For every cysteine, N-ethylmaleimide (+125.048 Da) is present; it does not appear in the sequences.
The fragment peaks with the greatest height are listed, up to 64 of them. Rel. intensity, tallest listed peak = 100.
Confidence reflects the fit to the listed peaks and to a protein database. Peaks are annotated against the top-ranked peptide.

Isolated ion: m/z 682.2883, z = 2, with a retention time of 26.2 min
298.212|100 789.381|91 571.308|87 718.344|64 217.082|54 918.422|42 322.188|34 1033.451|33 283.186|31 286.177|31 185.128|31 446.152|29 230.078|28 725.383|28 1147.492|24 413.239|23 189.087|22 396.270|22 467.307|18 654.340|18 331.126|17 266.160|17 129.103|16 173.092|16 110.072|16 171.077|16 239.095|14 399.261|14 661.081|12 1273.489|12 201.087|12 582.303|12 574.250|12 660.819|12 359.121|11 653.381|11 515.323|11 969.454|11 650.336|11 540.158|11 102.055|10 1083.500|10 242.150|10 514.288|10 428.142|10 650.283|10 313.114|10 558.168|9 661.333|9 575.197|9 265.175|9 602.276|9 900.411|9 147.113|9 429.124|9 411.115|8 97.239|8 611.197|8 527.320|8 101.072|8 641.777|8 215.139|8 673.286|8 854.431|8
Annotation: 298.212 -> y2, 789.381 -> y7, 571.308 -> y5, 718.344 -> y6, 217.082 -> b2, 918.422 -> y8, 1033.451 -> y9, 185.128 -> y1, 446.152 -> b4, 230.078 -> int. DN, 725.383 -> y7-CH4SO, 1147.492 -> y10, 413.239 -> y3, 189.087 -> a2, 331.126 -> b3, 173.092 -> int. EA-CO, 201.087 -> int. EA, 574.250 -> y10²⁺, 359.121 -> int. NDE, 969.454 -> y9-CH4SO, 102.055 -> imm E, 1083.500 -> y10-CH4SO, 514.288 -> y4, 428.142 -> b4-H2O, 313.114 -> b3-H2O, 558.168 -> b5-NH3, 575.197 -> b5, 900.411 -> y8-H2O, 429.124 -> b4-NH3, 673.286 -> precursor-H2O²⁺, 854.431 -> y8-CH4SO
Suggested sequence: TDNDEAM[Oxidation]GTDLR[Label:13C(6)15N(4)] (near certain)
Modifications: oxidation on M7 and a heavy SILAC label on R12; Elemental formula: C45[13C]6H84N12[15N]4O25S; Monoisotopic mass: 1362.5597 Da; Precursor mass error: +1.7 ppm; Bonds covered: 10 of 11; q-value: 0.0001; Protein's organism: Drosophila melanogaster; Precursor neutral mass: 1362.562 Da

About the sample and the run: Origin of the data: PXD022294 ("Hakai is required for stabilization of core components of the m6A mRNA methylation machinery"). The origin of the sample is Drosophila melanogaster. Experimental condition: strain: S2R+; material: cells; silac mix: Hakai knockdown (heavy) vs lacZ control knockdown (light), forward. The protein sample was treated with trypsin for digestion. Data were collected with HCD fragmentation on Q Exactive Plus.